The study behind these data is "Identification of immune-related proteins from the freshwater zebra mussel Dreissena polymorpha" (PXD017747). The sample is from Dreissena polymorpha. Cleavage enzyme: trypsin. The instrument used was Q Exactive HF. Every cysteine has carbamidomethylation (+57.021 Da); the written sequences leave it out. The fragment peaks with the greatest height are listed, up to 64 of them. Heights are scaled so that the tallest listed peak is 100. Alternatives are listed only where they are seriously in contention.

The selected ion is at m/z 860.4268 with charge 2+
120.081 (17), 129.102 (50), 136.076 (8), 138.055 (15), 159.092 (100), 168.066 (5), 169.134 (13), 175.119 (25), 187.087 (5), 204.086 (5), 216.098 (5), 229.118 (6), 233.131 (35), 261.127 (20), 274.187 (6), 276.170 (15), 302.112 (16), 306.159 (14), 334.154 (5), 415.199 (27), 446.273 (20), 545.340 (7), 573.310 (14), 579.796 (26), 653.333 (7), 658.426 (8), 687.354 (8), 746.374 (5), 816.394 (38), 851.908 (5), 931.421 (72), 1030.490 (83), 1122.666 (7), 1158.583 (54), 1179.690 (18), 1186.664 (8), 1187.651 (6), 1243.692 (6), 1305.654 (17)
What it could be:
- IDWFKVDENGNQVR (confidence 0.99)
PTMs: none | Elemental formula: C76H114N22O24 | Precursor error: +0.8 ppm | Explained intensity: 70% | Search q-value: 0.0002 | Measured neutral mass: 1718.839 Da | Residues whose order the peaks leave open: I1-D2, G10-Q12
Explained peaks:
- Imm-W, 159.092
- y9, 1030.490
- y8, 931.421
- y10, 1158.583
- y7, 816.394
- b3, 415.199
- y10^2, 579.796
- y1, 175.119
- Imm-F, 120.081
- y11, 1305.654
- internal DW, 302.112
- internal FK, 276.170
- internal WF-CO, 306.159
- y5, 573.310
- y6, 687.354
- y11^2, 653.333
- b2, 229.118
- y2, 274.187
- y12^2, 746.374
- precursor-NH3^2, 851.908
- internal WF, 334.154